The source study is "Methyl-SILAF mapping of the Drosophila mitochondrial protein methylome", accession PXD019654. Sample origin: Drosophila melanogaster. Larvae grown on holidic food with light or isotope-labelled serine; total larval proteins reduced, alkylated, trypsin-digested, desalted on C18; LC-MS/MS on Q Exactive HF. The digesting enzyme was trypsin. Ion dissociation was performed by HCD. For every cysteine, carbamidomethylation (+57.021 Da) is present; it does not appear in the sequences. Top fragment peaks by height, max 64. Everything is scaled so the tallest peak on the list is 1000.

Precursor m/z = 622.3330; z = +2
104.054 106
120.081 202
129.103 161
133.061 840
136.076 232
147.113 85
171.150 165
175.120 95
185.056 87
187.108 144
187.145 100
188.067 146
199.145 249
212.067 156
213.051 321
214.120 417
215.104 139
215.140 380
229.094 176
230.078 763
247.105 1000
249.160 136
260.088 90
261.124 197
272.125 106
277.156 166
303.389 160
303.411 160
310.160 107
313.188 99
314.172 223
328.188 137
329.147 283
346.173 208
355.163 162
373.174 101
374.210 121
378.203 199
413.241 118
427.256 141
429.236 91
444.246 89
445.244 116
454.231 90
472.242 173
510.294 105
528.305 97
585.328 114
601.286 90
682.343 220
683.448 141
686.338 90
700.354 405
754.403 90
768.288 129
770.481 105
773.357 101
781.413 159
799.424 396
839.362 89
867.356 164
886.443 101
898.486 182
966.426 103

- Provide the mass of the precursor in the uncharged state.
  The neutral mass is 1242.651 Da, from (m/z − 1.00728) × 2.

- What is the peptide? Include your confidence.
  VGDSLLDVVVNN
Match confidence: very strong, 99%

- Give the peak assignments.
  133.061 [y1] | 247.105 [y2] | 346.173 [y3] | 445.244 [y4] | 272.125 [b3] | 472.242 [b5] | 585.328 [b6] | 700.354 [b7] | 799.424 [b8] | 898.486 [b9] | 229.094 [y2-H2O] | 230.078 [y2-NH3] | 329.147 [y3-NH3] | 454.231 [b5-H2O] | 682.343 [b7-H2O] | 781.413 [b8-H2O] | 129.103 [a2] | 444.246 [a5] | 171.150 [internal VV-CO] | 187.108 [internal DV-CO] | 199.145 [internal VV] | 214.120 [internal VN] | 215.104 [internal DV] | 260.088 [internal GDS] | 313.188 [internal VVN] | 314.172 [internal DVV] | 328.188 [internal LDV] | 373.174 [internal GDSL] | 413.241 [internal DVVV] | 427.256 [internal LDVV] | 429.236 [internal DSLL]

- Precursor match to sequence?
  theoretical_mz=622.3301; error=+4.7 ppm.